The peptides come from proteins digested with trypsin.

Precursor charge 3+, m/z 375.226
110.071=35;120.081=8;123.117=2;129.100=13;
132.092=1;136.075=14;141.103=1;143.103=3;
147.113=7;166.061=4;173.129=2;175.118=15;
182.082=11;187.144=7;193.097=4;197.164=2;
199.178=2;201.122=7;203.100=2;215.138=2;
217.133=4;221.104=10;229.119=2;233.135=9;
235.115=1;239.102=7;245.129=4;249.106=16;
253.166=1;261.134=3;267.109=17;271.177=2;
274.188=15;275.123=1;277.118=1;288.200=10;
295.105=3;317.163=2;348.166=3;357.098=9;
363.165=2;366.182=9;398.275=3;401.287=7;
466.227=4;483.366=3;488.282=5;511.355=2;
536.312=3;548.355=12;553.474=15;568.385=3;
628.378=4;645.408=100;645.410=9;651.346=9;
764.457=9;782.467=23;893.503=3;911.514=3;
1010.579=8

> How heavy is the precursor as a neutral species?
1122.656 Da, from (m/z − 1.00728) × 3.

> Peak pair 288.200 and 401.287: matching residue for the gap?
Taking the difference yields 113.087, in agreement with leucine or isoleucine (L/I), residue mass 113.084.

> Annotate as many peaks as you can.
[(175.118, "y1+"), (288.200, "y2+"), (401.287, "y3+"), (548.355, "y4+"), (645.408, "y5+"), (782.467, "y6+"), (911.514, "y7+"), (1010.579, "y8+"), (271.177, "y2-NH3+"), (628.378, "y5-NH3+"), (893.503, "y7-H2O+"), (201.122, "VE-CO internal"), (217.133, "PF-CO internal"), (229.119, "VE internal"), (245.129, "PF internal"), (267.109, "EH internal"), (110.071, "immonium H"), (120.081, "immonium F")]

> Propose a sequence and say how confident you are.
LVEHPFLIR
Conf.: 99%
Other candidates: n/a

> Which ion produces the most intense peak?
m/z 645.408 = y5+; the last 5 residues (PFLIR), charge 1+.

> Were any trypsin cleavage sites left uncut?
Zero missed sites.

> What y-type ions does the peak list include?
y1, y2, y3, y4, y5, y6, y7 and y8.

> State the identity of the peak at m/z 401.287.
m/z 401.287 is identified as y3+, representing the last 3 residues (LIR), charge 1+.